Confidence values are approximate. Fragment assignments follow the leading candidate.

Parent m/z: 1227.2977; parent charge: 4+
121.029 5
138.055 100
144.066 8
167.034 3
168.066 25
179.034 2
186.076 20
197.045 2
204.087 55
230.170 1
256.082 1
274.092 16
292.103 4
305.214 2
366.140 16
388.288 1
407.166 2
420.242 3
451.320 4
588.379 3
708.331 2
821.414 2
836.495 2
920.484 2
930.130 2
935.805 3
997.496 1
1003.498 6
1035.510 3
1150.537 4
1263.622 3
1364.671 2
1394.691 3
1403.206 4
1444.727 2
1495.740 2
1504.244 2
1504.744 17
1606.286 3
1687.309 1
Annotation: HexNAc fragment (138.055), HexNAc (204.087), HexNAc-2H2O (168.066), HexNAc-H2O (186.076), Y1²⁺ (1504.744), NeuAc-H2O (274.092), HexHexNAc (366.140), HexNAc fragment (144.066), Y1³⁺ (1003.498), NeuAc (292.103), Y0²⁺ (1403.206), b7 (1150.537), y1 (451.320), b6 (1035.510), Y0³⁺ (935.805), Y2²⁺ (1606.286), y2 (588.379), b8 (1263.622), b1 (420.242), y4 (836.495), b5 (920.484), intact tag (305.214), b4 (821.414), b3 (708.331), b9 (1364.671), Y3²⁺ (1687.309)
Proposed sequence: [+304.2071]-DQC[+57.0215]IVDDITYNVNDTFHK[+304.2071] with an N-glycan of about 2101 Da, composition not settled
Match confidence: very likely, 90%

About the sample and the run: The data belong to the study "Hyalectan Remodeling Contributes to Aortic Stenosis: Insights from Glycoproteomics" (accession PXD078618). The analysed material came from Homo sapiens. Conditions of this sample: material: aortic valve leaflet; extract: guanidine HCl extract, glycopeptide enriched (HILIC-Z); multiplexed groups: control valve, noncalcified and calcified regions of diseased valve, pooled reference. Peptides were produced with trypsin as the protease. Acquisition: HCD on Orbitrap Ascend.